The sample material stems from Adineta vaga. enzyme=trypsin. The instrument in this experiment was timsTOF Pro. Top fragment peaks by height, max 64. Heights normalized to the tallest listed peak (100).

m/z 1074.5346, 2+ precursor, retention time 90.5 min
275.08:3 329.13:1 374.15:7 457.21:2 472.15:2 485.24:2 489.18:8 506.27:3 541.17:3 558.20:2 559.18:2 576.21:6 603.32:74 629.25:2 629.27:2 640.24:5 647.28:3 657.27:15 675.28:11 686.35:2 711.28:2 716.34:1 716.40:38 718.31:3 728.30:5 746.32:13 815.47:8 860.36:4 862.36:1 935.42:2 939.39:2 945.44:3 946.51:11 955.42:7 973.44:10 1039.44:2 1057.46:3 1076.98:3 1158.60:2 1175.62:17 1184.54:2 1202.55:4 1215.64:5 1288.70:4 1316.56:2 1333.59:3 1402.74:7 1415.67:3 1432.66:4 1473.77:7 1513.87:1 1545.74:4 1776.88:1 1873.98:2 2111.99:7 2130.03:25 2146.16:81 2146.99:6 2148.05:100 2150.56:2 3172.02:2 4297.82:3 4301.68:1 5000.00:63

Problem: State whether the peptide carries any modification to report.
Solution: Yes. To be listed: carbamidomethylation on C1.

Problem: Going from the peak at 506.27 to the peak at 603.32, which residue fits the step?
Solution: The spacing comes out at 97.05. That corresponds to proline (P), residue mass 97.05.

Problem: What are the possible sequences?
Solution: C[+57.0215]NVDSVANLTQMVLPDMIK (0.99)

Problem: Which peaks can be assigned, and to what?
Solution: y4 (506.27); y5 +P (603.32); y6 +L (716.40); y7 +V (815.47); y8 +M (946.51); y10 +TQ (1175.62); y11 +L (1288.70); y12 +N (1402.74); y13 +A (1473.77); y17 (1873.98); b2 +C[+57.0215]N (275.08); b3 +V (374.15); b4 +D (489.18); b5 +S (576.21); b6 +V (675.28); b7 +A (746.32); b8 +N (860.36); b9 +L (973.44); b11 +TQ (1202.55); b12 +M (1333.59); b13 +V (1432.66); b14 +L (1545.74); y10-NH3 (1158.60); b4-NH3 (472.15); b5-H2O (558.20); b5-NH3 (559.18); b6-H2O (657.27); b7-H2O (728.30); b10-NH3 (1057.46); b11-H2O (1184.54); b12-NH3 (1316.56); a6 (647.28); a7 (718.31); a9 (945.44); prec (2148.05); internal LPDM (457.21)

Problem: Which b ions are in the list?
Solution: b2, b3, b4, b5, b6, b7, b8, b9, b11, b12, b13 and b14.